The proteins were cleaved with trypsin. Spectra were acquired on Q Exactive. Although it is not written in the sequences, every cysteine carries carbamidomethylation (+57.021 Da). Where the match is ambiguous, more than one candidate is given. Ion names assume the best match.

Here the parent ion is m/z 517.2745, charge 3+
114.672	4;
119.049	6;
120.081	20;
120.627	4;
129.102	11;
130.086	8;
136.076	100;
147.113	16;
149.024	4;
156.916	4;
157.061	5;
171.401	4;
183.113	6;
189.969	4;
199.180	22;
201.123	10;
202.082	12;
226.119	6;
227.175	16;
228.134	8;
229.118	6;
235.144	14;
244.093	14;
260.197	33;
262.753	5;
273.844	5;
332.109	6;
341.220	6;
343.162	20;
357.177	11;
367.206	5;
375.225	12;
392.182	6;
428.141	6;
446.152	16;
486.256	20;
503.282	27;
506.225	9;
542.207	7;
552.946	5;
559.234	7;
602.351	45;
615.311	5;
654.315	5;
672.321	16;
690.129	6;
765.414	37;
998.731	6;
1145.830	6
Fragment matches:
m/z 136.08: Y immonium
m/z 602.35: y5
m/z 765.41: y6
m/z 260.20: y2
m/z 503.28: y4
m/z 199.18: a2
m/z 343.16: int(VQD)
m/z 486.26: y4-NH3
m/z 672.32: b6
m/z 147.11: y1
m/z 446.15: int(NSED)
m/z 227.18: b2
m/z 244.09: int(QD)
m/z 202.08: int(NS)
m/z 375.23: y3
m/z 129.10: y1-H2O
m/z 357.18: int(QDL)
m/z 201.12: int(DL-CO)
m/z 506.23: int(YVQD)
m/z 130.09: y1-NH3
m/z 228.13: int(LN)
m/z 392.18: int(DLY)
m/z 332.11: int(SED)
m/z 229.12: int(DL)
m/z 341.22: b3
m/z 654.32: b6-H2O
Putative peptide: ILNSEDLYVQDLK
Estimated probability: 0.99
Other candidates: none
PTMs: none
Theoretical neutral mass: 1548.8035 Da
Matched intensity: 77%
Cleavages seen: 9 of 12
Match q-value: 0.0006
Specificity: one end was not made by the enzyme
Residues the ladder does not order: S4-D6